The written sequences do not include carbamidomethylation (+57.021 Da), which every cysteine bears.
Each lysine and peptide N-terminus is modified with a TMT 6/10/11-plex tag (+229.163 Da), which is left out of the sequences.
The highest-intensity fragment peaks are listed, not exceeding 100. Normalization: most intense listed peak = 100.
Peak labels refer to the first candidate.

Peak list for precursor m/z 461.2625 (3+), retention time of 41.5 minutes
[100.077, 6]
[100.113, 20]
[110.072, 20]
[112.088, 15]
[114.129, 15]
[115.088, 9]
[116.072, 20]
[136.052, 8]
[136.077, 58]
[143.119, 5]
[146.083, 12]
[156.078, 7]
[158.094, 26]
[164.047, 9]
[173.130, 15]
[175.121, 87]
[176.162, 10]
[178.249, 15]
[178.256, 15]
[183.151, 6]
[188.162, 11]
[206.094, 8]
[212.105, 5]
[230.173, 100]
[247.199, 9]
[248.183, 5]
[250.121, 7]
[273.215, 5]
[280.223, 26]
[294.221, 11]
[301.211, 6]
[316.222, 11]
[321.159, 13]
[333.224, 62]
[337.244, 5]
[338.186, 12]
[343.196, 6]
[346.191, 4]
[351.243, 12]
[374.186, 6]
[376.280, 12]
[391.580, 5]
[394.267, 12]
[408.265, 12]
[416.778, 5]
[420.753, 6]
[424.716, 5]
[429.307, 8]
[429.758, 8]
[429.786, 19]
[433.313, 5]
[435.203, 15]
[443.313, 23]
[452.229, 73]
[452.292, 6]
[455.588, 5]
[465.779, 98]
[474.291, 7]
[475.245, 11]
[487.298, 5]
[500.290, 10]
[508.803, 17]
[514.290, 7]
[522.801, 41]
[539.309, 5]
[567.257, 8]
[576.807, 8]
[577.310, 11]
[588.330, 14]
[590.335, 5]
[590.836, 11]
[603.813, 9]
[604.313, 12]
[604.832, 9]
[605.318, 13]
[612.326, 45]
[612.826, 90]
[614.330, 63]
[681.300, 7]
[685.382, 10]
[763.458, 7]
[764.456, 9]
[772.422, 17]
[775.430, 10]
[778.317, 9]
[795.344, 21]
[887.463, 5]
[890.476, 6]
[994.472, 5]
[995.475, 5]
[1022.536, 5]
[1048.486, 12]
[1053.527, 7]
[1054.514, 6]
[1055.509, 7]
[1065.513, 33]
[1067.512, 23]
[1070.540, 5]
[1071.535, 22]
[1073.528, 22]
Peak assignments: 175.121 = y1, 338.186 = y2, 452.229 = y3, 567.257 = y4, 681.300 = y5, 795.344 = y6, 294.221 = b1++, 351.243 = b2++, 408.265 = b3++, 465.779 = b4++, 522.801 = b5++, 158.094 = y1-NH3, 321.159 = y2-NH3, 435.203 = y3-NH3, 778.317 = y6-NH3, 514.290 = b5-NH3++, 455.588 = precursor-NH3+++, 112.088 = immonium R-NH3, 136.077 = immonium Y, 230.173 = tag ion
Peptide call: KNNDNYR
Posterior probability: 99%
Alternatives: none close
PTMs: only the fixed ones
Theoretical neutral mass: 1380.7516 Da
Mass error: +10.2 ppm
Cleavages seen: 6 of 6
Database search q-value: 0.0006
Source protein: Putative ATP-dependent helicase (Dhaf_4009, B8FT03)
Location: 417-423
Taxon: Desulfitobacterium hafniense
Measured neutral mass: 1380.766 Da

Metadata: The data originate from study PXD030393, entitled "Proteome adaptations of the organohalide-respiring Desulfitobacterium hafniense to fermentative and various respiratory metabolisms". Sample species: Desulfitobacterium hafniense DCB-2. Sample details: strain: DCB-2; material: cells; extract: OFF-Gel peptide fraction; fraction: 12. Proteolysis: trypsin. The fragmentation method was HCD, and the measurements were made on Orbitrap Fusion Lumos.